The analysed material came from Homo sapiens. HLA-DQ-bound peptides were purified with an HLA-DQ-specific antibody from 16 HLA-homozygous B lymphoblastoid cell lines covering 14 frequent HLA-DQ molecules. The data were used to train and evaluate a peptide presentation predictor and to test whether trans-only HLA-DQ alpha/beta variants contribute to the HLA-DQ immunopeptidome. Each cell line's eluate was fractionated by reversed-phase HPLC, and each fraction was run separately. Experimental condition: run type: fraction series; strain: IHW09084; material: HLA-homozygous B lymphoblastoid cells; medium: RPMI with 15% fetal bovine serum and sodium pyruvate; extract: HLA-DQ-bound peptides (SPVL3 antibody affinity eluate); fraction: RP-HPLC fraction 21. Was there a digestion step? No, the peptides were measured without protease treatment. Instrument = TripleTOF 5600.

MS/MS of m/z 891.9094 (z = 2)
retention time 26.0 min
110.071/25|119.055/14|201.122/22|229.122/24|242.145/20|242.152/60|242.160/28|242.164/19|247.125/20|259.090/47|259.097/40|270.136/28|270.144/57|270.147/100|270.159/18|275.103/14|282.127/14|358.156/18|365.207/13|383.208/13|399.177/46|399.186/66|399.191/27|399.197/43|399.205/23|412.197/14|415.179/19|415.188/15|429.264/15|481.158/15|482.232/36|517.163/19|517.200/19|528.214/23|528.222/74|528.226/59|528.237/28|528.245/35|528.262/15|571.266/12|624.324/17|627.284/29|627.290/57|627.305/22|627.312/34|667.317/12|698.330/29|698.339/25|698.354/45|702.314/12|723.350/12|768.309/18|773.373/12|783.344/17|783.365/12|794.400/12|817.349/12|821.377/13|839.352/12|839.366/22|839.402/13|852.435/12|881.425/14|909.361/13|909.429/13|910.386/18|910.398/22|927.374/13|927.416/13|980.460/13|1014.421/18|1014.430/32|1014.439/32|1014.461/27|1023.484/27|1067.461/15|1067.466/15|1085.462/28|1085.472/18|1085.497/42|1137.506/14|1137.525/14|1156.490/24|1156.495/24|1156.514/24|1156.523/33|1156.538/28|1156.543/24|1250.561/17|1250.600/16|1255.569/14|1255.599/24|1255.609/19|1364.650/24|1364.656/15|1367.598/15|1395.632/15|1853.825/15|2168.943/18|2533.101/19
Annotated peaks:
- 247.125: y2 +LD
- 783.365: y7
- 927.416: y9 +GS
- 1014.439: y10 +S
- 1085.497: y11 +A
- 1156.523: y12 +A
- 1255.599: y13 +V
- 270.144: b3 +[Acetyl]-AGV
- 399.186: b4 +E
- 528.226: b5 +E
- 627.305: b6 +V
- 698.339: b7 +A
- 1137.525: b12
- 1250.600: b13 +L
- 1364.650: b14 +N
- 229.122: y2-H2O
- 910.386: y9-NH3
- 1067.466: y11-H2O
- 1367.598: y14-NH3
- 242.152: a3
- 415.179: int. GVEE
- 110.071: immonium H
Possible identities:
1) [Acetyl]-AGVEEVAASGSHLNGDLD, 99%
Molecular formula: C73H115N21O31; Theoretical neutral mass: 1781.8068 Da; Explained intensity: 26%; Source protein: Methionine aminopeptidase 2 (METAP2, P50579); Location: 2-19; Species: Homo sapiens; Order taken from the database: A1-V3, G10-S11, G15-D16, L17-D18